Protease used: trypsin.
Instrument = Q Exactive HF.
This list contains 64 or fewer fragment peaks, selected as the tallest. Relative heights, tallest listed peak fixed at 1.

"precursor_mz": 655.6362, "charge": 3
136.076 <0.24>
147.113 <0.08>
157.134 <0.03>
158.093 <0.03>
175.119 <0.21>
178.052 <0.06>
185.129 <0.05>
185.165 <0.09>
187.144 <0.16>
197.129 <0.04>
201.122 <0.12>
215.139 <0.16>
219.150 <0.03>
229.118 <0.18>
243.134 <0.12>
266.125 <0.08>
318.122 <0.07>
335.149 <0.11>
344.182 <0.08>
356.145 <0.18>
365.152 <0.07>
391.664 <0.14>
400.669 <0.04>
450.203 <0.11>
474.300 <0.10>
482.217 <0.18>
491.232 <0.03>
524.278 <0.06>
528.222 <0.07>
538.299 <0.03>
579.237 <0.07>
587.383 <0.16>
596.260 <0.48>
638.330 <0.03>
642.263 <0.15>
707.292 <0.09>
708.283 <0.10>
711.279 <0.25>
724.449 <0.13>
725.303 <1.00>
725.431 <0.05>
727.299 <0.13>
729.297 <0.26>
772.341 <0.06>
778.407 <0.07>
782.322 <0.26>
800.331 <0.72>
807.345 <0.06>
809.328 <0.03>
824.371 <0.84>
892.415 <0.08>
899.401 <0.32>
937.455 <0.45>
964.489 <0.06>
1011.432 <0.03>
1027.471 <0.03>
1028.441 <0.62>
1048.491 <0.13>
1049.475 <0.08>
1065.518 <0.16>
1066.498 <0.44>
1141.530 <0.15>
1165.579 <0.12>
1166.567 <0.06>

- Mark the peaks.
  175.119,y(1)
335.149,y(2)
482.217,y(3)
596.260,y(4)
725.303,y(5)
824.371,y(6)
937.455,y(7)
1066.498,y(8)
266.125,b(2)
528.222,b(4)
642.263,b(5)
729.297,b(6)
365.152,b(6)++
800.331,b(7)
400.669,b(7)++
899.401,b(8)
450.203,b(8)++
1028.441,b(9)
1141.530,b(10)
158.093,y(1)-NH3
318.122,y(2)-NH3
579.237,y(4)-NH3
707.292,y(5)-H2O
708.283,y(5)-NH3
807.345,y(6)-NH3
1048.491,y(8)-H2O
1049.475,y(8)-NH3
711.279,b(6)-H2O
356.145,b(6)-H2O++
782.322,b(7)-H2O
391.664,b(7)-H2O++
772.341,a(7)
201.122,VQ(deam)-CO internal
215.139,Q(deam)L-CO internal
229.118,VQ(deam) internal
243.134,Q(deam)L internal

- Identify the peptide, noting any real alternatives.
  {"HQDFNSAVQ(deam)LVENFC(cam)R": 0.99}

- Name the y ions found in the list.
  y1, y2, y3, y4, y5, y6, y7 and y8.

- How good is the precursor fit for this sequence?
  Using the theoretical m/z of 655.6355, one obtains an error of +1.1 ppm.

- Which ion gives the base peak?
  Peak at m/z 725.303, assigned y(5): the last 5 residues (ENFCR), charge 1+.

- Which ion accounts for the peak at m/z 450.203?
  The peak at m/z 450.203 comes from b(8)++, that is, the first 8 residues (HQDFNSAV), charge 2+.